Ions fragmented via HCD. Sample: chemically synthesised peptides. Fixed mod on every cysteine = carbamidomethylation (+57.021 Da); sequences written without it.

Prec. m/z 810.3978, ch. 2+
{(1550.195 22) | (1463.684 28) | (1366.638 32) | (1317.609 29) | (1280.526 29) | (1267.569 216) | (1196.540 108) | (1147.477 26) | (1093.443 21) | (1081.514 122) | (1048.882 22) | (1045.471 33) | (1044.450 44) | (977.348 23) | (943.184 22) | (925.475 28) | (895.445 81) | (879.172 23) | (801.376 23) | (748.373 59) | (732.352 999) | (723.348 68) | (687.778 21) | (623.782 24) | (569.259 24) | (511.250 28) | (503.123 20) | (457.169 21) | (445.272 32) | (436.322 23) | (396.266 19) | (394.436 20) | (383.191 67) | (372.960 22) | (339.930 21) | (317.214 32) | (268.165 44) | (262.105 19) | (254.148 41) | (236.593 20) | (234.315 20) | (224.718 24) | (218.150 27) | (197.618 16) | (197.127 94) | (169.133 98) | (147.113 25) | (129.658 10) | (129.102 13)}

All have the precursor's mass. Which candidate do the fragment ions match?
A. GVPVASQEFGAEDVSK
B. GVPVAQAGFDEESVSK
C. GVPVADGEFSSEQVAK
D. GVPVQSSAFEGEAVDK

C, GVPVADGEFSSEQVAK. How many b and y ions does each candidate match? 7 for A, 7 for B, 13 for C and 6 for D.

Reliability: 0.99
Fragment matches: 129.102 -> a2; 147.113 -> y1; 169.133 -> internal VP-CO; 197.127 -> internal VP; 218.150 -> y2; 254.148 -> b3; 268.165 -> internal PVA; 317.214 -> y3; 383.191 -> internal PVAD; 445.272 -> y4; 723.348 -> y14-H2O++; 732.352 -> y14++; 748.373 -> y7; 801.376 -> precursor-H2O++; 895.445 -> y8; 1081.514 -> y10; 1196.540 -> y11; 1267.569 -> y12; 1366.638 -> y13; 1463.684 -> y14